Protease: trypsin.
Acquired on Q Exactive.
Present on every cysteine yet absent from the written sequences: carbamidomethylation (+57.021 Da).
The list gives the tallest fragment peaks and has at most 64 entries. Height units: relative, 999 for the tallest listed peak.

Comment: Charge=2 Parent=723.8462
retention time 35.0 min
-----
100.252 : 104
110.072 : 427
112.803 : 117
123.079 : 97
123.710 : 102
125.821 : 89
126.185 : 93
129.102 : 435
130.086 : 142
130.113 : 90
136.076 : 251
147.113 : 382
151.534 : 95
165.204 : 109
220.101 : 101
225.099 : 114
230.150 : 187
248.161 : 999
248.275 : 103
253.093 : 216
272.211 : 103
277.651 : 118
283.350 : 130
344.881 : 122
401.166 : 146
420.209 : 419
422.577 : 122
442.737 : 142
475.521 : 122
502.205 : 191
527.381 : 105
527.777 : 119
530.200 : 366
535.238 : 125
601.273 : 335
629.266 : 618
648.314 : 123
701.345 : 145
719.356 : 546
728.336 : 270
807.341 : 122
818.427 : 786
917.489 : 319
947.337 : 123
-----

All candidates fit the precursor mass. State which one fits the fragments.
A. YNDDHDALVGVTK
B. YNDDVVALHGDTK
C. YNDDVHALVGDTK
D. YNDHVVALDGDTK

D, YNDHVVALDGDTK. Matched fragment ions of the b and y series: 3 for A, 4 for B, 4 for C and 12 for D.

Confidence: 0.99
Matched peaks: 147.11 = y(1), 248.16 = y(2), 420.21 = y(4), 535.24 = y(5), 648.31 = y(6), 719.36 = y(7), 818.43 = y(8), 917.49 = y(9), 527.78 = y(10)(2+), 530.20 = b(4), 629.27 = b(5), 728.34 = b(6), 129.10 = y(1)-18, 130.09 = y(1)-17, 230.15 = y(2)-18, 701.35 = y(7)-18, 502.21 = a(4), 601.27 = a(5), 225.10 = internal DH-28, 253.09 = internal DH, 401.17 = internal LDGD, 110.07 = immonium H, 136.08 = immonium Y